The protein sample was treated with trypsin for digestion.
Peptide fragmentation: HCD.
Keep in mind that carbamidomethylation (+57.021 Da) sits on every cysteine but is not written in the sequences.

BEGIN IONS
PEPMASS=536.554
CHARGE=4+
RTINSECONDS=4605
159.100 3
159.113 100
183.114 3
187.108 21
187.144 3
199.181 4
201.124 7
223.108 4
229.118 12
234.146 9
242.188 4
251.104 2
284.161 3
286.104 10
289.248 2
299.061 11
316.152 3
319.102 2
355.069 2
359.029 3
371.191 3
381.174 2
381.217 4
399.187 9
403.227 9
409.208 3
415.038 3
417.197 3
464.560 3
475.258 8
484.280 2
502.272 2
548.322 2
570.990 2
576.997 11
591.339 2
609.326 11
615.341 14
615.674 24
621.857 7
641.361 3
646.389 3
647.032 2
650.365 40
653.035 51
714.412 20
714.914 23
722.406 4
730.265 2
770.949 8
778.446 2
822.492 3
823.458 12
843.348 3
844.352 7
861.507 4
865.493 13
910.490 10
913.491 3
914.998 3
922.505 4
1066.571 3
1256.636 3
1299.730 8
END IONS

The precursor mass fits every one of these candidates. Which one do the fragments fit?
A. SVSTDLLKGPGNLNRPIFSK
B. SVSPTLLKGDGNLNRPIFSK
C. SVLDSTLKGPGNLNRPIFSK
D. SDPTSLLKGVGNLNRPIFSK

Choose C, SVLDSTLKGPGNLNRPIFSK.

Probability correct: 0.99
Peak annotations: a2+ at 159.113; b2+ at 187.108; LD-CO internal at 201.124; LD internal at 229.118; y2+ at 234.146; LK internal at 242.188; LDS internal at 316.152; y3+ at 381.217; LDST internal at 417.197; y16+++ at 576.997; y17+++ at 615.341; y17+++ M+1 at 615.674; y11++ at 621.857; y12-H2O++ at 641.361; y12++ at 650.365; y18+++ at 653.035; y13++ at 714.412; y13++ M+1 at 714.914; y14++ at 770.949; y7+ at 861.507; y17-H2O++ at 913.491; y17++ at 922.505; y12+ at 1299.730